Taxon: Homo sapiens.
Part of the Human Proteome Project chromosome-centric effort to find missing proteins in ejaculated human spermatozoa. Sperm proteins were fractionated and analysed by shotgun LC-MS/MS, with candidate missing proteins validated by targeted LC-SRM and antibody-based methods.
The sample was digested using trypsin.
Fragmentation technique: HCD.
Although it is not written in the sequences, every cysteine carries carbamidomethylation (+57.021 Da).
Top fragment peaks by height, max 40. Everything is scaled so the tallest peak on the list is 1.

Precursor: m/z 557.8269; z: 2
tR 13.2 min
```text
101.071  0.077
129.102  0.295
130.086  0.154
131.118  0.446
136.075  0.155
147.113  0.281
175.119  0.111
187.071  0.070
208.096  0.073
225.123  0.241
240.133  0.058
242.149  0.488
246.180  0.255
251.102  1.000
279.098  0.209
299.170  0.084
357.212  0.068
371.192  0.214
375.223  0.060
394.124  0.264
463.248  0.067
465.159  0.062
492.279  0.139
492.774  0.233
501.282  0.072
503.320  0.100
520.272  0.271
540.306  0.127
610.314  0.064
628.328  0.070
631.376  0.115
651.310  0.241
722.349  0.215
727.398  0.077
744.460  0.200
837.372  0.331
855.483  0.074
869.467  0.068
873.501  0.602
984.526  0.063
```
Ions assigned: 147.113 y1 +K; 246.180 y2 +V; 375.223 y3 +E; 503.320 y4 +K; 631.376 y5 +Q; 744.460 y6 +I; 873.501 y7 +E; 501.282 y8^2 +Q; 242.149 b2 +LQ; 371.192 b3 +E; 869.467 b7; 129.102 y1-18; 130.086 y1-17; 357.212 y3-18; 984.526 y8-17; 492.279 y8-18^2; 492.774 y8-17^2; 225.123 b2-17; 101.071 imm(Q)
Best candidate: LQEIQKEVK
Conf.: high, 99%
Elemental formula: C49H87N13O16
Precursor neutral mass: 1113.639 Da
Stretches of unproven order: none